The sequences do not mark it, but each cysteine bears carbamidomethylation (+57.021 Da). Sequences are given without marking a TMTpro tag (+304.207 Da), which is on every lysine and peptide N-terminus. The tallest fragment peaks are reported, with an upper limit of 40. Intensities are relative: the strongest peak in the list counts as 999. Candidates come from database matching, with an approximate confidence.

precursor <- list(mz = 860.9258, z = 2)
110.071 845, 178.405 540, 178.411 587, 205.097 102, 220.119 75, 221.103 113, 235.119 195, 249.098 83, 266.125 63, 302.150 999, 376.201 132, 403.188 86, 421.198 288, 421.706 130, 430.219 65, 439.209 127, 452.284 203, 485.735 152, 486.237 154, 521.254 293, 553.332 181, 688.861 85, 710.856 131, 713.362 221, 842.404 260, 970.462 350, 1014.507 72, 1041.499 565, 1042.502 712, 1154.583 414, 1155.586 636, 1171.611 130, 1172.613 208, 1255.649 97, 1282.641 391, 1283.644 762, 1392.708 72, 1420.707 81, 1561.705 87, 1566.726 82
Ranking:
  FTCEQALQHPW - very strong
PTMs: only the fixed ones
Elemental formula: C72[13C]7H114N18[15N]2O21S
Matched intensity: 56%
Source protein: Calcium/calmodulin-dependent protein kinase type 1 (CAMK1, Q14012)
Observed mass: 1719.837 Da
Specificity: one end was not made by the enzyme
Order not fixed by the main ion series: none
Ion assignments: [(110.071, "imm(H)"), (205.097, "y1"), (235.119, "HP internal"), (266.125, "QH internal"), (302.150, "y2"), (376.201, "y6^2"), (421.198, "y3-18"), (439.209, "y3"), (452.284, "b1"), (553.332, "b2"), (713.362, "b3"), (842.404, "b4"), (970.462, "b5"), (1041.499, "b6"), (1042.502, "b6+i"), (1154.583, "b7"), (1282.641, "b8")]

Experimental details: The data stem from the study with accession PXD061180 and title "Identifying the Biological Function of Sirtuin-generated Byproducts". The sample was prepared from Homo sapiens. Sample conditions: strain: HCT116; material: cell lysate; extract: soluble fraction after 48-58 °C heat gradient; multiplexed treatments: water control, O-acetyl-ADP-ribose, ADP-ribose, nicotinamide, NAD, AMP (1 mM each). Enzymatic digestion was performed using trypsin. Tandem mass spectra were obtained on Orbitrap Fusion Lumos by means of HCD fragmentation.